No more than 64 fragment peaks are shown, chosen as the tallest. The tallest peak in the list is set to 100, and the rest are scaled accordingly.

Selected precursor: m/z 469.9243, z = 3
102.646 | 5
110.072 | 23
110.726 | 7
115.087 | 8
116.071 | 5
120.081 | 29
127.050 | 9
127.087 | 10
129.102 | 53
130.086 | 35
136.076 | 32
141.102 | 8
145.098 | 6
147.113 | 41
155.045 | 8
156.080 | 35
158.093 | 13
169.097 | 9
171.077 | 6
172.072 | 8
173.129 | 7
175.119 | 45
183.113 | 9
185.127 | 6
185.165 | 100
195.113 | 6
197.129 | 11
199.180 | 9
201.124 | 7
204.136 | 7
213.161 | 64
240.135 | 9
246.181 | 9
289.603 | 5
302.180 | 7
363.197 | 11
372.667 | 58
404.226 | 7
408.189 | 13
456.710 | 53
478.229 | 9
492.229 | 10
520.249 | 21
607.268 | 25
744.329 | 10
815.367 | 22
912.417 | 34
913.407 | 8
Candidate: VLVLAPAHEDTSR, 99%
Molecular formula: C61H102N18O20
Precursor error: -0.5 ppm
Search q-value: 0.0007
Taxon: Phaeodactylum tricornutum
Neutral mass: 1406.751 Da
Residues the ladder does not order: V1-L2, V3-L4, T11-S12
Ions assigned:
102.646 | 5 [none]
110.072 | 23 [imm(H)]
110.726 | 7 [none]
115.087 | 8 [none]
116.071 | 5 [none]
120.081 | 29 [none]
127.050 | 9 [none]
127.087 | 10 [none]
129.102 | 53 [none]
130.086 | 35 [none]
136.076 | 32 [none]
141.102 | 8 [int(AP-CO)]
145.098 | 6 [none]
147.113 | 41 [none]
155.045 | 8 [none]
156.080 | 35 [none]
158.093 | 13 [y1-NH3]
169.097 | 9 [int(AP)]
171.077 | 6 [none]
172.072 | 8 [none]
173.129 | 7 [none]
175.119 | 45 [y1]
183.113 | 9 [none]
185.127 | 6 [int(LA)]
185.165 | 100 [a2]
195.113 | 6 [none]
197.129 | 11 [none]
199.180 | 9 [none]
201.124 | 7 [none]
204.136 | 7 [none]
213.161 | 64 [b2]
240.135 | 9 [int(APA)]
246.181 | 9 [none]
289.603 | 5 [none]
302.180 | 7 [none]
363.197 | 11 [y3]
372.667 | 58 [y6++]
404.226 | 7 [none]
408.189 | 13 [y7++]
456.710 | 53 [y8++]
478.229 | 9 [y4]
492.229 | 10 [y9++]
520.249 | 21 [none]
607.268 | 25 [y5]
744.329 | 10 [y6]
815.367 | 22 [y7]
912.417 | 34 [y8]
913.407 | 8 [none]

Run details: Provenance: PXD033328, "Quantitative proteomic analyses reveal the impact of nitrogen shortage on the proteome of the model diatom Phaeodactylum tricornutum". Sample origin: Phaeodactylum tricornutum. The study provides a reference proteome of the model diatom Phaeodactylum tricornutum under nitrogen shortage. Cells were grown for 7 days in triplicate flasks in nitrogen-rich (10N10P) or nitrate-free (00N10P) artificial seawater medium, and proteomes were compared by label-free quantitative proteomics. Sample conditions: strain: Pt1 CCMP2561; material: cells; time: 7 days. The sample was digested using trypsin. Acquisition details: instrument Q Exactive HF, fragmentation HCD.